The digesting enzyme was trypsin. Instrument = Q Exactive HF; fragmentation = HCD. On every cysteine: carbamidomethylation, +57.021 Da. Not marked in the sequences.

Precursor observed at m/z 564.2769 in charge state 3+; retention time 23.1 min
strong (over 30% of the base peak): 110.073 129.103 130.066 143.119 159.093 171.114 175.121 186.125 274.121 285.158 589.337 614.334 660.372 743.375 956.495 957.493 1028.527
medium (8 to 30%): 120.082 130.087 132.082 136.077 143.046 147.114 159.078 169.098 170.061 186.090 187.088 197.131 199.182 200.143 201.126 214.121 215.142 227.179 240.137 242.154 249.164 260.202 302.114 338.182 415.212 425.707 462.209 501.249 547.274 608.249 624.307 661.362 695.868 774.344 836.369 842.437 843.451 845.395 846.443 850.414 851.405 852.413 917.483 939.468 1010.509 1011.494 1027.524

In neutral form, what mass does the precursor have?
First m/z − 1.00728, then × 3: 1689.809 Da.

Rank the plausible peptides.
DWTDKQAWASNQLK - 99%

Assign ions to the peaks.
y1 at 147.114; y2 at 260.202; y5 at 589.337; y6 at 660.372; y7 at 846.443; y8 at 917.483; b2 at 302.114; b6 at 774.344; b7 at 845.395; y1-H2O at 129.103; y1-NH3 at 130.087; y7-NH3^2 at 415.212; y9-H2O at 1027.524; y9-NH3 at 1028.527; a2 at 274.121; imm. W at 159.093
Likely interfering peptide: VANVELYYR/2 at m/z 563.80, with b2 at 171.114; y1 at 175.121; b3 at 285.158; y2 at 338.182; y3 at 501.249; y4 at 614.334; y5 at 743.375; y7 at 956.495